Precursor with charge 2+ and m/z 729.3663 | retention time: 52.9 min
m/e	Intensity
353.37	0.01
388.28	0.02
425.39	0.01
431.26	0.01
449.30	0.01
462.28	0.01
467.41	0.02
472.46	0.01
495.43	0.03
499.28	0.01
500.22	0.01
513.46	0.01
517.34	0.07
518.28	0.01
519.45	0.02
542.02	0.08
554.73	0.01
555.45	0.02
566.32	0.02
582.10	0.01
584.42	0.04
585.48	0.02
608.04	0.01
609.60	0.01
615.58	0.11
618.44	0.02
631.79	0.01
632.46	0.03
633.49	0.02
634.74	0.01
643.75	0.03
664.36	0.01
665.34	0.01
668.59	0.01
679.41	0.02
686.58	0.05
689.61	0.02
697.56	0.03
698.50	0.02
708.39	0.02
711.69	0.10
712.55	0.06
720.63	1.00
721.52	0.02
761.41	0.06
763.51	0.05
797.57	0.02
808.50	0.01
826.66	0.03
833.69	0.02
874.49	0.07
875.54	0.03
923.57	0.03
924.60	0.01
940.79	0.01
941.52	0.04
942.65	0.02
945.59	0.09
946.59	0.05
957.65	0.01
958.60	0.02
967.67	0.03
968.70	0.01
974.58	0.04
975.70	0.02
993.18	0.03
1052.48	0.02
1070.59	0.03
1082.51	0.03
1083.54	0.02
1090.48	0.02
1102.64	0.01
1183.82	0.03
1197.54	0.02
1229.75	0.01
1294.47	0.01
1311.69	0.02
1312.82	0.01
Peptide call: EVFHALEDELQK (almost certain)
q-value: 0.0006
Source protein: Dystonin (Dst, Q91ZU6)
Protein positions: 1226-1237
Protein's organism: Mus musculus
Measured neutral mass: 1456.718 Da
Annotated peaks: 388.28 y3 | 517.34 y4 | 632.46 y5 | 761.41 y6 | 874.49 y7 | 945.59 y8 | 1082.51 y9 | 542.02 y9^2 | 615.58 y10^2 | 584.42 b5 | 697.56 b6 | 941.52 b8 | 1070.59 b9 | 495.43 b4-18 | 566.32 b5-18 | 923.57 b8-18 | 720.63 prec-18^2 | 518.28 y4+i | 585.48 b5+i | 633.49 y5+i | 875.54 y7+i | 924.60 b8-18+i | 942.65 b8+i | 946.59 y8+i | 1083.54 y9+i

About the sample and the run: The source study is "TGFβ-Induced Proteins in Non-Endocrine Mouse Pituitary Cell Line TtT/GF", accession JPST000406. The sample was obtained from Mus musculus. Conditions of this sample: strain: TtT/GF; material: cultured cells; silac mix: vehicle (light) and SB431542 TGFβ receptor I inhibitor (heavy); fraction: fraction 4. enzyme=trypsin. Run on LTQ Orbitrap. Low-resolution MS/MS; allow 0.5 m/z on fragment masses.